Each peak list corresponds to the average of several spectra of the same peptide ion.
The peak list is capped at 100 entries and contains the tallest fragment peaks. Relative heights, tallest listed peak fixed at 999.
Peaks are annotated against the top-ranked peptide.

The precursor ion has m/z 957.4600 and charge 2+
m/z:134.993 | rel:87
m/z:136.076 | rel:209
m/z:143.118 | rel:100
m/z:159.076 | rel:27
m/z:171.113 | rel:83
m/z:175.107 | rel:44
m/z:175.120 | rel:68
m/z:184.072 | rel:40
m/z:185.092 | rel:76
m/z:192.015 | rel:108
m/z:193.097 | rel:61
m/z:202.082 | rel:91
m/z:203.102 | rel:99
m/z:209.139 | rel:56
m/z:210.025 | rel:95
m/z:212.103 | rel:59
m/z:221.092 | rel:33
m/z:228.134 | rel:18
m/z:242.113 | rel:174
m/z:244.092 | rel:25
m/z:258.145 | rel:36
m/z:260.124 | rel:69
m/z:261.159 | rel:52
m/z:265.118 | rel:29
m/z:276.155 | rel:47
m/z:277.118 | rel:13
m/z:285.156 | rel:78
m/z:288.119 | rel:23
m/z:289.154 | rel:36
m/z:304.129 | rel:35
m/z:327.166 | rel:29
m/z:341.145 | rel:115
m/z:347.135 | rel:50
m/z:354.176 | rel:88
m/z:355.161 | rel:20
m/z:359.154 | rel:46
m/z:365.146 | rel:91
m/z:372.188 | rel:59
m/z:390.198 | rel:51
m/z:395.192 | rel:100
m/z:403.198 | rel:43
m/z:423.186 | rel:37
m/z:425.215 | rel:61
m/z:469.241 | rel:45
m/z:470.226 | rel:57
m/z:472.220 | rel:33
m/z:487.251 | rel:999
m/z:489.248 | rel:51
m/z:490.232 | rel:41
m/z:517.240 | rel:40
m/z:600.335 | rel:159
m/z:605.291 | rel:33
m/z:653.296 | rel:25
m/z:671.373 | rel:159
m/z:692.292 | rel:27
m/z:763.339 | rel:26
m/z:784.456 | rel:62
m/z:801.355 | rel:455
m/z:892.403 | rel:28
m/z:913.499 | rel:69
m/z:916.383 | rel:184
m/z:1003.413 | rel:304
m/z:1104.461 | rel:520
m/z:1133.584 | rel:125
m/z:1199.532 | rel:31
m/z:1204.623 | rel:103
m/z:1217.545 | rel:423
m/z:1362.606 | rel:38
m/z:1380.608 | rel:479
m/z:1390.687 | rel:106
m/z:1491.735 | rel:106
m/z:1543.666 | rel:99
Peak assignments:
276.155 → y2
390.198 → y3
487.251 → y4
600.335 → y5
671.373 → y6
784.456 → y7
913.499 → y8
1133.584 → y10
1204.623 → y11
1390.687 → y13
1491.735 → y14
203.102 → b2
260.124 → b3
423.186 → b4
258.145 → y2-H2O
372.188 → y3-H2O
469.241 → y4-H2O
470.226 → y4-NH3
185.092 → b2-H2O
242.113 → b3-H2O
692.292 → b7-H2O
175.107 → a2
395.192 → a4
288.119 → int. TGE
341.145 → int. PNE
359.154 → int. TGEA
136.076 → imm Y
Proposed peptide: TTGYTGEAGYEIALPNEK, almost certain
PTMs: none; Formula: C84H128N20O31; Monoisotopic mass: 1912.9054 Da; Backbone bonds with an ion: 13 of 17; Protein match: Aminomethyltransferase (gcvT, P27248); Protein positions: 186-203

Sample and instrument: This sample is of Escherichia coli origin. Fragmentation = HCD.